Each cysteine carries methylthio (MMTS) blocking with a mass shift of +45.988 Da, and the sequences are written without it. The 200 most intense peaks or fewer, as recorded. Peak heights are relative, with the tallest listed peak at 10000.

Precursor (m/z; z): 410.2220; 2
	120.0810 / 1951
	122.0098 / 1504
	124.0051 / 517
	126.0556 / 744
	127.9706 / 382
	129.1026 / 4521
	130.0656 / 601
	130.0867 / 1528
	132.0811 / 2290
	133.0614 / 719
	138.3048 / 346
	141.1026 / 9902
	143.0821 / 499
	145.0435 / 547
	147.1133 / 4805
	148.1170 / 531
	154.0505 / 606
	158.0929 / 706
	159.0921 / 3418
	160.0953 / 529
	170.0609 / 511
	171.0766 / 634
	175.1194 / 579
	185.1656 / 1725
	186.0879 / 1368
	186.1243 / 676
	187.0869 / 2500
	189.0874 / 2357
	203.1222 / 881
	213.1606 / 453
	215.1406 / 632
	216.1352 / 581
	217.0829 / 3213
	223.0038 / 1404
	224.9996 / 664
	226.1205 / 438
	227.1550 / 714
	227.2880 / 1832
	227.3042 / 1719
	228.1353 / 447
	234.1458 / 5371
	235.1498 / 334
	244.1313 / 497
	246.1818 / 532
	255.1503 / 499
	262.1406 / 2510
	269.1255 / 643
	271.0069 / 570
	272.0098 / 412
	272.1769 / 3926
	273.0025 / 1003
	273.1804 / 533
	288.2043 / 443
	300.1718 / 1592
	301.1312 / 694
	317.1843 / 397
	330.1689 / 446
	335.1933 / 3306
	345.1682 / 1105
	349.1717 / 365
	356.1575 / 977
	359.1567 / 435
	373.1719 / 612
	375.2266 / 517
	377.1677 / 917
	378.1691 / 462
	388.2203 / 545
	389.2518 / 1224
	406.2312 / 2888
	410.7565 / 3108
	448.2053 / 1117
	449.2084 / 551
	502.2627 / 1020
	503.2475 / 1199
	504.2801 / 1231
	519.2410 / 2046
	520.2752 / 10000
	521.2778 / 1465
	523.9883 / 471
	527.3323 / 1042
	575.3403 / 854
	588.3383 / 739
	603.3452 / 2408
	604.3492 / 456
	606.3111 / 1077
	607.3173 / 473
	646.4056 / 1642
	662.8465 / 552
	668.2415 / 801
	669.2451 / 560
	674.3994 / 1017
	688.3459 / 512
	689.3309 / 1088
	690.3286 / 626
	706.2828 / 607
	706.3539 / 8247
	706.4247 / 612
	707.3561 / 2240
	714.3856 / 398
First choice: LWNATSK [99%]
Modified residues: none
Formula: C37H58N10O11
Monoisotopic mass: 818.4287 Da
Share of listed intensity explained: 44%
Cleavages seen: 6 of 6
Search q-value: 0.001
Observed mass: 818.429 Da
Peaks accounted for:
y1-H2O+	129.1026
y1-NH3+	130.0867
y1+	147.1133
y1+ isotope	148.1170
imm(W)	159.0921
imm(W) isotope	160.0953
y2-H2O+	216.1352
y2+	234.1458
y2+ isotope	235.1498
a2+	272.1769
a2+ isotope	273.1804
b2+	300.1718
y3-H2O+	317.1843
y3+	335.1933
y6-NH3++	345.1682
y4-H2O+	388.2203
y4+	406.2312
y5-H2O+	502.2627
y5-NH3+	503.2475
y5+	520.2752
y5+ isotope	521.2778
y6-H2O+	688.3459
y6-NH3+	689.3309
y6-NH3+ isotope	690.3286
y6+	706.3539
y6+ isotope	707.3561

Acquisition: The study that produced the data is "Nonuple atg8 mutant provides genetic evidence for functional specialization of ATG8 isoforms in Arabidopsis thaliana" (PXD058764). Organism of origin: Arabidopsis thaliana. Sample conditions: strain: Col-0; material: seedlings, 7-day-old; extract: streptavidin pull-down of biotinylated proteins, on-bead trypsin digest. The protease here was trypsin. For these measurements the instrument was Orbitrap Exploris 480 and fragmentation was done by HCD.